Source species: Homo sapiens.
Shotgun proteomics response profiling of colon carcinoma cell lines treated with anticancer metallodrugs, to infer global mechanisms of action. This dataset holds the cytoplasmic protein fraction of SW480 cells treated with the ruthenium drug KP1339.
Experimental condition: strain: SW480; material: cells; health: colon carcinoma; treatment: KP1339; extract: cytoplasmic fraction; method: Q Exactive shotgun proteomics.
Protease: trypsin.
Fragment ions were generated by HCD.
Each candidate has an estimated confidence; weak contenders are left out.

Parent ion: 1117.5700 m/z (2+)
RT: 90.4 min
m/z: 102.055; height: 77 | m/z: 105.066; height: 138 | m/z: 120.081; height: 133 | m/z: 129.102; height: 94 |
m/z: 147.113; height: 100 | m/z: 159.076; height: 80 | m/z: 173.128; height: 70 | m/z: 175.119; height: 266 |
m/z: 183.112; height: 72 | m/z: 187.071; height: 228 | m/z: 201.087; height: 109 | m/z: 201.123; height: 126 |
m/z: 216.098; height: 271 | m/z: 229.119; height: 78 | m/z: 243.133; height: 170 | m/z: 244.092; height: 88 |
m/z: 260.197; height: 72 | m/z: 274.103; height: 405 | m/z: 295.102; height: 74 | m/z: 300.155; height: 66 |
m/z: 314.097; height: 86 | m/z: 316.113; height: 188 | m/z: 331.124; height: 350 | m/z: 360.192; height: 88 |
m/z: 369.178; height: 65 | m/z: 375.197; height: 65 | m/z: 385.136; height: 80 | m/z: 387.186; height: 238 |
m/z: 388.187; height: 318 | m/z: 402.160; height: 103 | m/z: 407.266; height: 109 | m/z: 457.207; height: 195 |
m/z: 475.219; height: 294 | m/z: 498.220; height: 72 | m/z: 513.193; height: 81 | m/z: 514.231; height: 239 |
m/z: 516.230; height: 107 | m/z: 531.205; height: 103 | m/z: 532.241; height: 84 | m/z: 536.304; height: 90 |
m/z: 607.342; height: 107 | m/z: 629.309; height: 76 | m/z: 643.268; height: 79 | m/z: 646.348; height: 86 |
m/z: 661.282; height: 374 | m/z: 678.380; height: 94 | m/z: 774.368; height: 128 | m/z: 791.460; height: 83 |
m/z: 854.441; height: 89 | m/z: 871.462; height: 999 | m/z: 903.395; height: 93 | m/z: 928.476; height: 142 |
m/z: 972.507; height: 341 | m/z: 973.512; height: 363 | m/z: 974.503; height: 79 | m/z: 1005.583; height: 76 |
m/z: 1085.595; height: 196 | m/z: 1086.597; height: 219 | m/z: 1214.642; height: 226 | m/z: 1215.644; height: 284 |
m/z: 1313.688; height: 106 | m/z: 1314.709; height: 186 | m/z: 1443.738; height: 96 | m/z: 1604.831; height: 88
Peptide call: QYLSGELEVELTPQGTLAER at M+1 (prob. 0.85); Q(deam)YLSGELEVELTPQGTLAER (prob. 0.05)
The extra dalton could be deamidation or an isotope peak.
Formula: C97H157N25O35
Intensity explained: 52%
Bond coverage: 8 of 19
Protein: Succinyl-CoA:3-ketoacid coenzyme A transferase 1, mitochondrial (OXCT1, P55809)
Precursor neutral mass: 2233.125 Da (M+1 peak)
Fragment annotation (top candidate):
175.119 y1
375.197 y3
646.348 y6
871.462 y8
972.507 y9
1085.595 y10
1214.642 y11
1313.688 y12
854.441 y8-NH3
388.187 b3-NH3
475.219 b4-NH3
532.241 b5-NH3
661.282 b6-NH3
774.368 b7-NH3
903.395 b8-NH3
274.103 int(SGE)
300.155 int(GEL)
387.186 int(LSGE)
102.055 immonium E
973.512 y9+i
1086.597 y10+i
1215.644 y11+i